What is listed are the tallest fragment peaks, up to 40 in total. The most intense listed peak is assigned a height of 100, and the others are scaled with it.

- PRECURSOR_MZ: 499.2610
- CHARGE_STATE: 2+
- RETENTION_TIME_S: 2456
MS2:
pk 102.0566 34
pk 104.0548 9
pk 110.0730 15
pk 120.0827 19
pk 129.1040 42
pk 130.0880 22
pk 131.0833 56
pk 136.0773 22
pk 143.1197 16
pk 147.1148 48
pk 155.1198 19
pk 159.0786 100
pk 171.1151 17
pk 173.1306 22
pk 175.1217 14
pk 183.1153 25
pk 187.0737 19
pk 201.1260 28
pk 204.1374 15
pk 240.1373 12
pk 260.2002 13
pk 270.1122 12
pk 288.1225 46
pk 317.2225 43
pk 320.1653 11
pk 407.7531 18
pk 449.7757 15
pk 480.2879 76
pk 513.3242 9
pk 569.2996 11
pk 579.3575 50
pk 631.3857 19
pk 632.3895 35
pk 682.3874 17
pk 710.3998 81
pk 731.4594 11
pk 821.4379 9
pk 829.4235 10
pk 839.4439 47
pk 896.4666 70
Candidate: TGEMVYGLK
Match probability: 0.99
Modified residues: none | Formula: C44H72N10O14S | Monoisotopic mass: 996.4950 Da | Matched intensity: 73% | Cleavages seen: 8 of 8 | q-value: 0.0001
Fragment annotation:
mz,ion
102.06,E immonium
104.05,M immonium
129.10,y1-H2O
130.09,y1-NH3
131.08,a2
136.08,Y immonium
143.12,int GL-CO
147.11,y1
159.08,b2
171.12,int GL
187.07,int GE
260.20,y2
270.11,b3-H2O
288.12,b3
317.22,y3
320.17,int VYG
480.29,y4
579.36,y5
710.40,y6
821.44,y7-H2O
839.44,y7
896.47,y8

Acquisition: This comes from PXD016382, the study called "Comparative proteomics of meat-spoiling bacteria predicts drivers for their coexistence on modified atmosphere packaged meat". Experimental condition: material: bacterial cells; medium: meat simulation medium; time: exponential growth phase. Enzyme used for proteolysis: trypsin. The measurements used Q Exactive HF-X as the mass spectrometer and HCD for fragmentation.